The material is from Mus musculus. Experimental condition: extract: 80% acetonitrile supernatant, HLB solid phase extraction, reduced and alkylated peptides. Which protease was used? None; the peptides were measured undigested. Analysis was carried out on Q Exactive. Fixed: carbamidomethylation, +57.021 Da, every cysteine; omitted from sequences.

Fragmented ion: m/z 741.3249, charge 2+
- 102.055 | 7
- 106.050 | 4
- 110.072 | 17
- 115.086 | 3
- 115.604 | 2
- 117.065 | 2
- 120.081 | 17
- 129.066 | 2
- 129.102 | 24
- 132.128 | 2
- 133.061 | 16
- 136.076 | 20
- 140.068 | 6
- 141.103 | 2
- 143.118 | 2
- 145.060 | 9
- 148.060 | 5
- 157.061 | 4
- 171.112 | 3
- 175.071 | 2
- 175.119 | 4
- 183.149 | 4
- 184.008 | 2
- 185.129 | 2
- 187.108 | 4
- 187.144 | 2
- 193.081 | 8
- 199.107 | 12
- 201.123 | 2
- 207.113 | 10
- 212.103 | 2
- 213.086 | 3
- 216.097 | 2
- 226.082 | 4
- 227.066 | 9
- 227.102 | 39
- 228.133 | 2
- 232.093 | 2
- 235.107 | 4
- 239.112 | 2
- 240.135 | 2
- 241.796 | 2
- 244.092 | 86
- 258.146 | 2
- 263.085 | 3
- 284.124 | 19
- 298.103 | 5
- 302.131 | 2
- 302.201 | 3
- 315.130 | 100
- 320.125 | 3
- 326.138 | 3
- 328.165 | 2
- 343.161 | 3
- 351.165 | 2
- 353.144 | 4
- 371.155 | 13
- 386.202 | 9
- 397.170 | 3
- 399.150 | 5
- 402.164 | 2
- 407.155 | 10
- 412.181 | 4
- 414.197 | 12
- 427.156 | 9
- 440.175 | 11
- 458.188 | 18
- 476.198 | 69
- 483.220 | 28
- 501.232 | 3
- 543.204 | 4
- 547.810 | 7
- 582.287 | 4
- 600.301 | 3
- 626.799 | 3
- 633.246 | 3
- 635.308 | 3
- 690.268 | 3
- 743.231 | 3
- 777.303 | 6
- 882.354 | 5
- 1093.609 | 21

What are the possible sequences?
DQAVSVSFGDPEGSS
How sure: 0.99

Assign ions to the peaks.
| m/z | ion |
|---|---|
| 102.055 | imm. E |
| 106.050 | y(1) |
| 117.065 | internal-GS-CO |
| 120.081 | imm. F |
| 143.118 | internal-AV-CO |
| 145.060 | internal-GS |
| 171.112 | internal-AV |
| 175.071 | y(2)-H2O |
| 187.108 | internal-VS |
| 193.081 | y(2) |
| 199.107 | internal-PE-CO |
| 207.113 | internal-SF-CO |
| 213.086 | internal-DP |
| 216.097 | a(2) |
| 226.082 | b(2)-H2O |
| 227.066 | b(2)-NH3 |
| 227.102 | internal-PE |
| 232.093 | y(3)-H2O |
| 235.107 | internal-SF |
| 240.135 | internal-AVS-H2O |
| 244.092 | b(2) |
| 258.146 | internal-AVS |
| 284.124 | internal-PEG |
| 298.103 | b(3)-NH3 |
| 315.130 | b(3) |
| 320.125 | internal-FGD |
| 371.155 | internal-PEGS |
| 386.202 | a(4) |
| 397.170 | b(4)-NH3 |
| 399.150 | internal-GDPE |
| 407.155 | internal-SFGD |
| 414.197 | b(4) |
| 458.188 | y(5)-H2O |
| 476.198 | y(5) |
| 483.220 | b(5)-H2O |
| 501.232 | b(5) |
| 582.287 | b(6)-H2O |
| 600.301 | b(6) |
| 777.303 | y(8)-H2O |
| 882.354 | y(9) |

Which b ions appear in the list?
b2, b3, b4, b5 and b6.

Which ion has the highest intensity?
What appears at m/z 315.130 is b(3), namely the first 3 residues (DQA), charge 1+.